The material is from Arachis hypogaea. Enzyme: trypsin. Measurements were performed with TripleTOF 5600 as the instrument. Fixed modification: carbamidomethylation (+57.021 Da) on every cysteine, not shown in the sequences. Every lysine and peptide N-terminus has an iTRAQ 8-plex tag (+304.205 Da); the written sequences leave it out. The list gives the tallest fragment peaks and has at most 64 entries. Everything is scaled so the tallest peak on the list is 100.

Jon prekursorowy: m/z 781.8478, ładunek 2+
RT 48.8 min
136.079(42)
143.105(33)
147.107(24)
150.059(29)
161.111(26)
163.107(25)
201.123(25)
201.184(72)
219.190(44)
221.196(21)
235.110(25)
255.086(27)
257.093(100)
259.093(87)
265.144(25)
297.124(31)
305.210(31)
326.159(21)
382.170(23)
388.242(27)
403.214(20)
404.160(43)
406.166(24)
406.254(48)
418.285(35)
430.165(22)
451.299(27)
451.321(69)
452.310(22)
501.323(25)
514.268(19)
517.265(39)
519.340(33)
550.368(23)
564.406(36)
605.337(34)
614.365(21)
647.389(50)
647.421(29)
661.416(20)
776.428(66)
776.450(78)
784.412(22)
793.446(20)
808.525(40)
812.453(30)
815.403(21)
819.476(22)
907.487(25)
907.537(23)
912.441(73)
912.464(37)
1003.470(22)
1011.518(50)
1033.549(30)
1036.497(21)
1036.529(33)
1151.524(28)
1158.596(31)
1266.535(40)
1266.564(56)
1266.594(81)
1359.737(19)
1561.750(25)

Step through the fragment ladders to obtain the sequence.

Neutral mass 1561.681 Da (precursor m/z 781.8478, 2+).

b series, read from the N-terminus, starting from a proton (1.007):
b1 406.254: +405.247 = T with the terminal +304.21
b2 519.340: +113.086 = L/I
b4 776.450: +257.110 = possibly A + W, or E + Q
b5 907.487: +131.037 = M
b6 1036.529: +129.042 = E
b8 1266.594: +230.065 = a mass that would fit D + D
End of the b ladder to MH+ - H2O: 278.08 = possibly D + Y, or M + M(+15.99)

What the steps support is TL[257.110 Da]ME[230.065 Da][278.08 Da]; they leave the rest open. L = Leu or Ile.

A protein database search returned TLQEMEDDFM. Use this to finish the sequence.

- QE: calculated 257.101, observed 257.110
- DD: calculated 230.054, observed 230.065
- FM: calculated 278.109, observed 278.08
The whole peptide comes to 1561.695 Da, against 1561.681 measured.

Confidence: confident, 99%
Ion assignments:
* 150.059 = y1
* 297.124 = y2
* 305.210 = tag ion
* 406.254 = b1
* 519.340 = b2
* 776.450 = b4
* 907.487 = b5
* 1036.529 = b6
* 1266.594 = b8